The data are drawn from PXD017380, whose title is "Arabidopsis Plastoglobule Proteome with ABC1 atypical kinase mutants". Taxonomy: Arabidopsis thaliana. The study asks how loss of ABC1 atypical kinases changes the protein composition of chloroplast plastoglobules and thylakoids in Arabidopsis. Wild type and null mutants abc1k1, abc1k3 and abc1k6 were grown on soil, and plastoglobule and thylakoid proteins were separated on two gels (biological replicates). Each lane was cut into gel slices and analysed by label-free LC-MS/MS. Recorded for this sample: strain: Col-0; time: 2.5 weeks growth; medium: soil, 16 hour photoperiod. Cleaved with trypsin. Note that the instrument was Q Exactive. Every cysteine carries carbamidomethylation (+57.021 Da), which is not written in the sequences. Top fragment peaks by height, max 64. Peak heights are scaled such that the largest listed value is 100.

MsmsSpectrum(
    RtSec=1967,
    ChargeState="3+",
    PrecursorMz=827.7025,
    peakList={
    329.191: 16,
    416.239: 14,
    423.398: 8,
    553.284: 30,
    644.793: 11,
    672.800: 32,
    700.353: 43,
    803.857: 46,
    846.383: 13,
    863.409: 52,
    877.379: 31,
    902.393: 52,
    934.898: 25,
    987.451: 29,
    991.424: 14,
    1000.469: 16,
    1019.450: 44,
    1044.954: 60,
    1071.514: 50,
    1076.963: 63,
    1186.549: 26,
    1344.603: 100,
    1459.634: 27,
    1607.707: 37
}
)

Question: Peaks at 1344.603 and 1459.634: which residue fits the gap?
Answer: gap=115.031; residue=aspartate (D); residue mass=115.027

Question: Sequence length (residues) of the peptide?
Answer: The peptide has 22 residues.

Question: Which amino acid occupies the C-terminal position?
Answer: R (arginine).

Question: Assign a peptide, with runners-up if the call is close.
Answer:
#1 NTLDGLNM[Oxidation]FDGTDAHYFHSGPR, 99%

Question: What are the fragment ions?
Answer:
329.19  y3
553.28  y5
672.80  y12++
700.35  y6
803.86  y14++
846.38  y7-NH3
863.41  y7
877.38  y15++
987.45  y18-CH4SO++
1000.47  y8
1019.45  y18++
1071.51  y9
1076.96  b19++
1186.55  y10
1344.60  y12
1459.63  y13

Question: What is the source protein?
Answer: 1,4-alpha-glucan-branching enzyme 2-2, chloroplastic/amyloplastic (SBE2.2, Q9LZS3), residues 389 to 410; number of other genes with the same peptide: 3.